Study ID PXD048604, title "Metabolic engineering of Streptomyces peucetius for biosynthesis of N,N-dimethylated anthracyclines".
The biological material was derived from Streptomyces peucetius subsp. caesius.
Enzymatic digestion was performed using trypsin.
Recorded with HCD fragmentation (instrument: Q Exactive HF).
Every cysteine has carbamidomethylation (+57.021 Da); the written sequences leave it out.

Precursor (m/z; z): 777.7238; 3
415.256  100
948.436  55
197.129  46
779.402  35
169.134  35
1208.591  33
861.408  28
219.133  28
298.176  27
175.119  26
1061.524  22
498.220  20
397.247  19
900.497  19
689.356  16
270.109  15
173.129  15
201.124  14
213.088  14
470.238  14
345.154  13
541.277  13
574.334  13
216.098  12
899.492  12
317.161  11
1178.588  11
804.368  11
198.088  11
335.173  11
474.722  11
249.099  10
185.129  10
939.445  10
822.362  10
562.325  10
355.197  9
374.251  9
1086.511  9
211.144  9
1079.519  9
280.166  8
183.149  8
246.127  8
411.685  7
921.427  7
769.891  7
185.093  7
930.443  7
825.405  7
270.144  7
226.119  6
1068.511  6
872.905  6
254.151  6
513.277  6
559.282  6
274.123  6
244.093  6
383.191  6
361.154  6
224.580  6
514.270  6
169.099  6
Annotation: 175.119: y1, 374.251: y3, 574.334: y5, 689.356: y6, 861.408: y8, 948.436: y9, 474.722: y9++, 1061.524: y10, 1208.591: y11, 825.405: y16++, 185.129: b2, 270.109: internal PDG, 383.191: internal PDGL, 498.220: internal PDGLD
Top hit: IAPDGLDGPSTVFLSGDDAEAKR
Probability: 90%
Formula: C100H159N27O37; Monoisotopic mass: 2330.1390 Da; Mass error: +4.5 ppm; Matched intensity: 28%; Bond coverage: 10 of 22; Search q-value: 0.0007; Termini: one end was not made by the enzyme; Stretches of unproven order: I1-A2, P3-D7, G8-V12, G16-D17, A19-E20, A21-K22